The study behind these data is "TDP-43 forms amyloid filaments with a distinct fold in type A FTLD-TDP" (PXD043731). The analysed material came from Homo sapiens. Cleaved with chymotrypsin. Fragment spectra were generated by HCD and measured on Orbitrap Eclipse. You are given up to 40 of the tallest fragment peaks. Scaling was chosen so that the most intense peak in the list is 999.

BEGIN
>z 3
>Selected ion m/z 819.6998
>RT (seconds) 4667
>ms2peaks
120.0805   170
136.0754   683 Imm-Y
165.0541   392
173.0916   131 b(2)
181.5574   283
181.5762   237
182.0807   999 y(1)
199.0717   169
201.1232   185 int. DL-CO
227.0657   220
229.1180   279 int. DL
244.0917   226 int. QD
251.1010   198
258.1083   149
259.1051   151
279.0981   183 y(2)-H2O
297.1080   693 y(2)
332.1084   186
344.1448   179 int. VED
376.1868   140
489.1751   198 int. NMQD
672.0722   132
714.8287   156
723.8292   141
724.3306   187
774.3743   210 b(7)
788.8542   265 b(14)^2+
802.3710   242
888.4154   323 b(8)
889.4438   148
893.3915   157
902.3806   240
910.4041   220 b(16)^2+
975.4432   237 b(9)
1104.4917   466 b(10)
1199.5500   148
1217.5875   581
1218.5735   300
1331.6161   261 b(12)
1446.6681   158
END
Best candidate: TAERTSQNSELNNMQDLVEDY (confidence 0.99)
Chemical formula: C99H157N29O42S
Theoretical neutral mass: 2456.0762 Da
Precursor mass error: +0.6 ppm
Share of listed intensity explained: 54%
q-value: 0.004
Protein: Keratin, type II cytoskeletal 2 epidermal (KRT2, P35908)
Measured neutral mass: 2456.078 Da
Residues the ladder does not order: T1-A2, E3-Q7, L11-N12, N13-M14, Q15-D16, L17-E19